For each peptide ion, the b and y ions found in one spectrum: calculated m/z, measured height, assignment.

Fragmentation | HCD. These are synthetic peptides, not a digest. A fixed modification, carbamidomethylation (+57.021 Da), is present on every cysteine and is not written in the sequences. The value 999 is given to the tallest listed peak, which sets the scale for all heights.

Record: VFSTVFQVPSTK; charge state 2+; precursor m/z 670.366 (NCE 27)
m/z=147.113 | h=26 | ion=y1
m/z=247.144 | h=526 | ion=b2
m/z=248.160 | h=29 | ion=y2
m/z=334.176 | h=105 | ion=b3
m/z=335.193 | h=48 | ion=y3
m/z=403.724 | h=26 | ion=y7++
m/z=432.245 | h=999 | ion=y4
m/z=435.224 | h=103 | ion=b4
m/z=453.258 | h=23 | ion=y8++
m/z=503.782 | h=10 | ion=y9++
m/z=531.314 | h=200 | ion=y5
m/z=534.292 | h=72 | ion=b5
m/z=547.298 | h=16 | ion=y10++
m/z=620.832 | h=24 | ion=y11++
m/z=659.372 | h=180 | ion=y6
m/z=681.361 | h=11 | ion=b6
m/z=806.441 | h=891 | ion=y7
m/z=809.419 | h=32 | ion=b7
m/z=905.509 | h=245 | ion=y8
m/z=908.488 | h=26 | ion=b8
m/z=1006.557 | h=183 | ion=y9
m/z=1093.589 | h=719 | ion=y10
m/z=1240.657 | h=49 | ion=y11

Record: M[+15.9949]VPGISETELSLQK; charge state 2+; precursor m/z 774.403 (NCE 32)
m/z=147.113 | h=85 | ion=y1
m/z=247.111 | h=294 | ion=b2
m/z=275.171 | h=82 | ion=y2
m/z=344.164 | h=24 | ion=b3
m/z=388.255 | h=68 | ion=y3
m/z=401.185 | h=28 | ion=b4
m/z=475.287 | h=175 | ion=y4
m/z=514.269 | h=34 | ion=b5
m/z=574.314 | h=9 | ion=y10++
m/z=588.372 | h=118 | ion=y5
m/z=651.351 | h=999 | ion=y12++
m/z=700.885 | h=10 | ion=y13++
m/z=717.414 | h=73 | ion=y6
m/z=818.462 | h=170 | ion=y7
m/z=947.504 | h=119 | ion=y8
m/z=1034.536 | h=498 | ion=y9
m/z=1147.620 | h=85 | ion=y10
m/z=1204.642 | h=184 | ion=y11
m/z=1301.695 | h=886 | ion=y12
m/z=1400.763 | h=13 | ion=y13

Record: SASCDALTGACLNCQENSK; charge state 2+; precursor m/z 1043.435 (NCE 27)
m/z=147.113 | h=48 | ion=y1
m/z=234.145 | h=94 | ion=y2
m/z=348.188 | h=165 | ion=y3
m/z=477.230 | h=141 | ion=y4
m/z=521.166 | h=75 | ion=b5
m/z=592.203 | h=212 | ion=b6
m/z=605.289 | h=76 | ion=y5
m/z=705.287 | h=174 | ion=b7
m/z=765.320 | h=154 | ion=y6
m/z=806.335 | h=88 | ion=b8
m/z=879.362 | h=241 | ion=y7
m/z=934.393 | h=118 | ion=b10
m/z=964.401 | h=58 | ion=y17++
m/z=992.447 | h=153 | ion=y8
m/z=1152.477 | h=492 | ion=y9
m/z=1207.508 | h=50 | ion=b12
m/z=1223.514 | h=263 | ion=y10
m/z=1280.536 | h=894 | ion=y11
m/z=1381.583 | h=999 | ion=y12
m/z=1494.667 | h=257 | ion=y13
m/z=1565.705 | h=83 | ion=y14
m/z=1680.732 | h=63 | ion=y15

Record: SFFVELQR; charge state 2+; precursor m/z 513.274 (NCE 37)
m/z=175.119 | h=170 | ion=y1
m/z=235.108 | h=346 | ion=b2
m/z=303.178 | h=68 | ion=y2
m/z=382.176 | h=76 | ion=b3
m/z=416.262 | h=274 | ion=y3
m/z=545.304 | h=647 | ion=y4
m/z=644.373 | h=683 | ion=y5
m/z=791.441 | h=999 | ion=y6
m/z=938.509 | h=7 | ion=y7

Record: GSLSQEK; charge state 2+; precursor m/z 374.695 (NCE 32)
m/z=145.061 | h=151 | ion=b2
m/z=147.113 | h=347 | ion=y1
m/z=246.127 | h=117 | ion=y4++
m/z=258.145 | h=207 | ion=b3
m/z=276.155 | h=232 | ion=y2
m/z=302.669 | h=12 | ion=y5++
m/z=346.185 | h=29 | ion=y6++
m/z=404.214 | h=59 | ion=y3
m/z=473.235 | h=41 | ion=b5
m/z=491.246 | h=999 | ion=y4
m/z=604.330 | h=295 | ion=y5

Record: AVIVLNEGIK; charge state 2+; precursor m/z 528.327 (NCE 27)
m/z=147.113 | h=64 | ion=y1
m/z=171.113 | h=663 | ion=b2
m/z=260.197 | h=47 | ion=y2
m/z=284.197 | h=481 | ion=b3
m/z=317.218 | h=67 | ion=y3
m/z=337.198 | h=6 | ion=y6++
m/z=383.265 | h=128 | ion=b4
m/z=386.732 | h=18 | ion=y7++
m/z=443.274 | h=251 | ion=y8++
m/z=446.261 | h=40 | ion=y4
m/z=492.808 | h=9 | ion=y9++
m/z=496.349 | h=17 | ion=b5
m/z=560.304 | h=243 | ion=y5
m/z=673.388 | h=999 | ion=y6
m/z=739.435 | h=13 | ion=b7
m/z=772.456 | h=899 | ion=y7
m/z=885.540 | h=763 | ion=y8
m/z=984.609 | h=6 | ion=y9

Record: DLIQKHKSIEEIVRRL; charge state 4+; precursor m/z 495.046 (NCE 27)
m/z=132.102 | h=264 | ion=y1
m/z=229.118 | h=203 | ion=b2
m/z=328.732 | h=55 | ion=y5++
m/z=342.202 | h=50 | ion=b3
m/z=393.253 | h=26 | ion=y6++
m/z=414.922 | h=66 | ion=y10+++
m/z=432.259 | h=86 | ion=b7++
m/z=460.609 | h=124 | ion=y11+++
m/z=503.307 | h=106 | ion=y12+++
m/z=545.993 | h=207 | ion=y13+++
m/z=557.833 | h=193 | ion=y9++
m/z=583.688 | h=999 | ion=y14+++
m/z=661.359 | h=48 | ion=b11++
m/z=690.410 | h=91 | ion=y11++
m/z=754.457 | h=74 | ion=y12++

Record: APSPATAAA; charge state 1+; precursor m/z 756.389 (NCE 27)
m/z=169.097 | h=56 | ion=b2
m/z=256.129 | h=87 | ion=b3
m/z=333.177 | h=65 | ion=y4
m/z=353.182 | h=224 | ion=b4
m/z=404.214 | h=36 | ion=y5
m/z=424.219 | h=251 | ion=b5
m/z=501.267 | h=999 | ion=y6
m/z=525.267 | h=331 | ion=b6
m/z=588.299 | h=125 | ion=y7
m/z=596.304 | h=673 | ion=b7
m/z=667.341 | h=618 | ion=b8
m/z=685.352 | h=123 | ion=y8

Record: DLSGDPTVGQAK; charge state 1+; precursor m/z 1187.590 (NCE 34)
m/z=147.113 | h=32 | ion=y1
m/z=218.150 | h=88 | ion=y2
m/z=229.118 | h=66 | ion=b2
m/z=316.150 | h=38 | ion=b3
m/z=346.208 | h=55 | ion=y3
m/z=373.172 | h=21 | ion=b4
m/z=403.230 | h=482 | ion=y4
m/z=488.199 | h=136 | ion=b5
m/z=502.298 | h=236 | ion=y5
m/z=603.346 | h=49 | ion=y6
m/z=686.299 | h=82 | ion=b7
m/z=700.399 | h=999 | ion=y7
m/z=785.368 | h=88 | ion=b8
m/z=815.426 | h=35 | ion=y8
m/z=842.389 | h=31 | ion=b9
m/z=872.447 | h=28 | ion=y9
m/z=959.479 | h=32 | ion=y10
m/z=970.448 | h=30 | ion=b10
m/z=1041.485 | h=21 | ion=b11
m/z=1072.563 | h=29 | ion=y11

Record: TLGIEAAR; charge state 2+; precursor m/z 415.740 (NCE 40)
m/z=175.119 | h=353 | ion=y1
m/z=215.139 | h=193 | ion=b2
m/z=246.156 | h=53 | ion=y2
m/z=272.160 | h=105 | ion=b3
m/z=317.193 | h=282 | ion=y3
m/z=446.236 | h=219 | ion=y4
m/z=559.320 | h=95 | ion=y5
m/z=616.341 | h=999 | ion=y6
m/z=729.425 | h=44 | ion=y7